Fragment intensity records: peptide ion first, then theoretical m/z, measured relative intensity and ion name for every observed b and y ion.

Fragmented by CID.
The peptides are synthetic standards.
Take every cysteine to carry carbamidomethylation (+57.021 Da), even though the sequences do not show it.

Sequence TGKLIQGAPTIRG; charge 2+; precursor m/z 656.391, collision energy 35
232.140 20 y2
287.171 100 b3
345.224 30 y3
400.255 330 b4
446.272 20 y4
484.282 10 b10++
513.340 370 b5
540.824 20 b11++
543.325 490 y5
577.356 190 y11++
605.867 80 y12++
614.362 130 y6
618.875 50 b12++
641.398 190 b6
671.383 679 y7
698.420 50 b7
769.457 200 b8
799.442 999 y8
912.526 659 y9
967.557 10 b10
1025.610 320 y10
1080.641 30 b11

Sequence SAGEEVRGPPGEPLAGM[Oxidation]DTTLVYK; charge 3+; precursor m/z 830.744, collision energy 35
310.176 60 y2
409.245 40 y3
474.183 20 b5
490.743 10 b10++
493.747 10 y8++
519.254 10 b11++
522.329 30 y4
557.776 20 y10++
573.251 20 b6
583.775 210 b12++
623.376 40 y5
632.302 70 b13++
662.844 999 y12++
688.844 250 b14++
724.424 509 y6
727.366 20 y13++
729.353 120 b7
752.873 90 b16++
755.877 30 y14++
786.374 60 b8
804.403 60 y15++
839.451 40 y7
852.929 70 y16++
881.440 140 y17++
883.427 30 b9
883.904 40 b18++
934.428 40 b19++
959.491 90 y18++
980.480 20 b10
984.952 30 b20++
986.486 70 y8
1009.025 60 y19++
1037.501 40 b11
1041.494 100 b21++
1043.508 390 y9
1073.546 80 y20++
1091.028 260 b22++
1114.545 210 y10
1166.544 460 b12
1172.560 120 b23++
1227.629 20 y11
1324.682 150 y12
1376.680 20 b14

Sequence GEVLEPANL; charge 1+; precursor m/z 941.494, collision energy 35
414.235 999 y4
528.266 70 b5
543.277 100 y5
625.319 20 b6
656.361 70 y6
696.356 100 b7
755.430 60 y7
810.399 400 b8

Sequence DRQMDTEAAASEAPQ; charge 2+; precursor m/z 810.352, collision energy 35
244.129 320 y2
315.166 120 y3
444.209 20 y4
531.234 210 b4
545.235 20 b10++
602.278 140 y6
646.261 50 b5
653.272 50 b12++
673.315 90 y7
688.791 130 b13++
737.317 60 b14++
744.352 70 y8
747.309 30 b6
873.395 20 y9
876.352 100 b7
947.389 150 b8
974.443 30 y10
1018.426 340 b9
1089.463 589 b10
1176.495 90 b11
1305.538 250 b12
1376.575 999 b13

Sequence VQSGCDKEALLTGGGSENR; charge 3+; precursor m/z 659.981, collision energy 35
228.134 40 b2
289.162 60 y2
389.178 110 y8++
418.204 80 y3
445.720 90 y9++
488.214 30 b9++
502.262 20 y10++
505.237 100 y4
532.218 20 b5
537.781 20 y11++
544.756 260 b10++
562.258 240 y5
601.298 659 b11++
619.279 460 y6
647.245 30 b6
651.822 629 b12++
666.349 10 y13++
676.301 999 y7
680.332 280 b13++
708.843 220 b14++
737.354 150 b15++
775.340 20 b7
777.349 509 y8
780.870 120 b16++
832.389 20 y16++
845.391 90 b17++
875.905 270 y17++
890.433 100 y9
902.413 50 b18++
904.383 20 b8
975.420 40 b9
1003.517 20 y10
1088.504 160 b10
1201.588 70 b11

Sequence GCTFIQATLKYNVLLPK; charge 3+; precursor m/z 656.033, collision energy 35
218.059 44 b2
244.166 44 y2
319.107 15 b3
357.250 29 y3
466.175 29 b4
470.334 29 y4
487.805 29 y8++
544.347 29 y9++
560.795 29 b10++
569.402 29 y5
579.260 44 b5
594.871 59 y10++
630.390 59 y11++
642.326 88 b11++
683.445 29 y6
694.419 147 y12++
699.348 29 b12++
707.318 29 b6
748.882 29 b13++
750.961 176 y13++
778.355 29 b7
805.424 44 b14++
824.495 397 y14++
846.508 44 y7
861.966 88 b15++
875.019 999 y15++
879.403 88 b8
910.492 29 b16++

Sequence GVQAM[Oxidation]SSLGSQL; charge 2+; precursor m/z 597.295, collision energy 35
260.160 90 y2
285.156 120 b3
347.193 90 y3
356.193 120 b4
404.214 350 y4
503.228 929 b5
517.298 280 y5
590.260 80 b6
604.330 110 y6
677.292 160 b7
691.362 999 y7
790.376 549 b8
838.398 200 y8
847.398 180 b9
909.435 240 y9
934.430 170 b10
1037.493 10 y10
1062.488 100 b11

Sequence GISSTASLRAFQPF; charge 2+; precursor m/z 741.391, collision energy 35
263.139 370 y2
391.198 40 y3
472.762 10 b10++
517.262 20 b6
538.266 20 y4
546.296 20 b11++
569.306 20 y10++
604.294 20 b7
609.303 40 y5
610.325 110 b12++
612.822 20 y11++
656.338 20 y12++
658.852 250 b13++
712.880 100 y13++
717.378 30 b8
765.404 90 y6
873.479 70 b9
878.488 40 y7
944.516 80 b10
965.520 90 y8
1036.557 50 y9
1091.584 230 b11
1137.605 20 y10
1219.643 999 b12

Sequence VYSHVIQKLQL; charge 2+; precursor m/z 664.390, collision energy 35
260.160 60 y2
263.139 20 b2
350.171 10 b3
373.245 30 y3
478.272 40 b8++
487.230 110 b4
489.808 140 y8++
501.340 140 y4
533.324 430 y9++
534.814 160 b9++
586.298 340 b5
598.843 999 b10++
614.856 50 y10++
629.398 130 y5
699.382 180 b6
742.482 340 y6
827.441 240 b7
841.551 140 y7
955.536 130 b8
978.609 30 y8
1065.641 40 y9
1068.620 260 b9

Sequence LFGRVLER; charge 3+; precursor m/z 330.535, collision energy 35
261.160 100 b2
365.222 999 y6++
417.246 10 y3
438.756 859 y7++

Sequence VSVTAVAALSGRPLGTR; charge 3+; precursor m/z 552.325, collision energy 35
187.108 50 b2
272.166 10 y5++
286.176 10 b3
350.217 10 y6++
378.727 170 y7++
387.224 50 b4
422.243 160 y8++
458.261 50 b5
514.304 170 y10++
543.325 150 y5
556.825 20 b12++
557.329 40 b6
599.357 320 y12++
628.366 20 b7
634.875 210 y13++
685.399 889 y14++
699.426 10 y6
734.933 999 y15++
778.449 380 y16++
812.488 20 b9
899.520 20 b10